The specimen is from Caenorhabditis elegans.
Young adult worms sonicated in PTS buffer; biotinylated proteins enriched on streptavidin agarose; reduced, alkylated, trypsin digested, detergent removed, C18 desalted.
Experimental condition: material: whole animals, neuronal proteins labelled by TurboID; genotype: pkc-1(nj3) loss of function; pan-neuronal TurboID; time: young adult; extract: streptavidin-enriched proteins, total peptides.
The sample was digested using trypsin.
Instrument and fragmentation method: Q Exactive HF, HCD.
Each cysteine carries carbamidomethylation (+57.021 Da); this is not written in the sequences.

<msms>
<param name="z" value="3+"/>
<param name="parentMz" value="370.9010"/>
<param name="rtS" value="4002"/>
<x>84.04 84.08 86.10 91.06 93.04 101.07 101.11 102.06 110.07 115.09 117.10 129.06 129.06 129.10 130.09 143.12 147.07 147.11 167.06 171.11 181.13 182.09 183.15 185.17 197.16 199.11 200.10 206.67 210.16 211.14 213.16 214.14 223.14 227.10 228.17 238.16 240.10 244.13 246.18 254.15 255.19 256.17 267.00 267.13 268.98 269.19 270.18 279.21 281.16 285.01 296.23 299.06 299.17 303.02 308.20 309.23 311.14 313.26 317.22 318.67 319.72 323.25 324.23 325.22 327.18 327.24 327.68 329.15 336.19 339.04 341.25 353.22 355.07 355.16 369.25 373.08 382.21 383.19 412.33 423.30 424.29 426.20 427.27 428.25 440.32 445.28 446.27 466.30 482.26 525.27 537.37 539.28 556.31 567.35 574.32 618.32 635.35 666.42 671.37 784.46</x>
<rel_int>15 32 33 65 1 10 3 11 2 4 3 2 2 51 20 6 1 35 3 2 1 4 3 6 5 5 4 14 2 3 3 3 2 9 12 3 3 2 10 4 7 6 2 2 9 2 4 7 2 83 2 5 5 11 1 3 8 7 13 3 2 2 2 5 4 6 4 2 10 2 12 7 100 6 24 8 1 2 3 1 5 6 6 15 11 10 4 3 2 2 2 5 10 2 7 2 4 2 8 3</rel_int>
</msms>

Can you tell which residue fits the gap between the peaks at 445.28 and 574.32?
Spacing 129.04 -> glutamate (E), residue mass 129.04.

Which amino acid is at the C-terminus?
K, lysine.

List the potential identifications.
VKVLPEQAVK [high, 99%]

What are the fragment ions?
immonium E-H2O (84.04), immonium K-NH3 (84.08), immonium L/I (86.10), immonium Q (101.07), immonium K (101.11), immonium E (102.06), y1-H2O (129.10), y1-NH3 (130.09), y1 (147.11), b2-H2O (210.16), b2-NH3 (211.14), y4²⁺ (223.14), b2 (228.17), y2 (246.18), b5²⁺ (269.19), int(QAV) (299.17), b3-H2O (309.23), int(EQA-H2O) (311.14), y3 (317.22), y6-H2O²⁺ (327.18), b3 (327.24), y6-NH3²⁺ (327.68), int(EQA) (329.15), y6²⁺ (336.19), int(KVL) (341.25), int(PEQ) (355.16), a4 (412.33), b4-NH3 (423.30), int(PEQA) (426.20), y4-H2O (427.27), y4-NH3 (428.25), b4 (440.32), y4 (445.28), int(PEQAV) (525.27), b5 (537.37), y5-H2O (556.31), y5 (574.32), b6 (666.42), y6 (671.37), y7 (784.46)